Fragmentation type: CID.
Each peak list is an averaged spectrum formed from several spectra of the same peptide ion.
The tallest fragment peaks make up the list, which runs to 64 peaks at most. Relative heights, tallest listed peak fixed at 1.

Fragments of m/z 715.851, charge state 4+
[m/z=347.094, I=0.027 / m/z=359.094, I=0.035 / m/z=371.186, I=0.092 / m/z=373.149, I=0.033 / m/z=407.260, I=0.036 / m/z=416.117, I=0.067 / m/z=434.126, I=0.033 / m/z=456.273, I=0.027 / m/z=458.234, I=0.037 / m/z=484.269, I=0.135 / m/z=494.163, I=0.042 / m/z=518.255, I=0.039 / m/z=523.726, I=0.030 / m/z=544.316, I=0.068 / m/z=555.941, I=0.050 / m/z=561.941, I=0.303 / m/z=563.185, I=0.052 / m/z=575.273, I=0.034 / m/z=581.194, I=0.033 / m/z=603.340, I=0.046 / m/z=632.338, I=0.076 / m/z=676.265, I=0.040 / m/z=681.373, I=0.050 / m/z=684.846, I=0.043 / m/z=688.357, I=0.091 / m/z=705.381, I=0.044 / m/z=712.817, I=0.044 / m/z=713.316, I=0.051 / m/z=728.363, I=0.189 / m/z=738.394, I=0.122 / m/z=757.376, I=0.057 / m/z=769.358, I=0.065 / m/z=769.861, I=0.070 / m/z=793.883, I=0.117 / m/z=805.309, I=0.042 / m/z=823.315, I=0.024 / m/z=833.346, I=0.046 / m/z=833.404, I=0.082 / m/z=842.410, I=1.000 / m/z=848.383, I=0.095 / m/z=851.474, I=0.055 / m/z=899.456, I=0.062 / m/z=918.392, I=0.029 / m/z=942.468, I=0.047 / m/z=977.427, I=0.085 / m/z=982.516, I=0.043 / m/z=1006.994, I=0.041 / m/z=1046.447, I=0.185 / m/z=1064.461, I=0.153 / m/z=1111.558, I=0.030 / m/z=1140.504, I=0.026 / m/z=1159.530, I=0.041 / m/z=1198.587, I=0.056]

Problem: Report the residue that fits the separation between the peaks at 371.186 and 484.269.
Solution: The observed gap, 113.083, agrees with the residue mass of leucine or isoleucine (L/I), 113.084.

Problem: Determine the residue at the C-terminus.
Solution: Lysine, written K.

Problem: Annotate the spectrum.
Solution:
347.094 GC(+57.02)E internal
371.186 b3
373.149 PMSG internal
407.260 y3
434.126 GC(+57.02)ES internal
456.273 a4
484.269 b4
494.163 FGC(+57.02)E internal
518.255 QELF internal
544.316 y4
561.941 y15 3+
681.373 y5
684.846 y12 2+
688.357 b6
728.363 y13 2+
738.394 y6
793.883 y14 2+
833.404 y15-H2O 2+
842.410 y15 2+
848.383 b7
851.474 y7
942.468 y17 2+
977.427 b8
982.516 y8
1006.994 y18 2+
1046.447 b9-H2O
1064.461 b9
1111.558 y9
1159.530 b10-H2O
1198.587 y10

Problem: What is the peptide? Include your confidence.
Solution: LQELFGC(+57.02)ESIPMSGLSEMLGHHFIK (secure, 99%)

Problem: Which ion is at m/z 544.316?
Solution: Assignment for m/z 544.316: y4, i.e. the last 4 residues (HFIK), charge 1+.

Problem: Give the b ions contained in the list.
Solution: b3, b4, b6, b7, b8 and b9.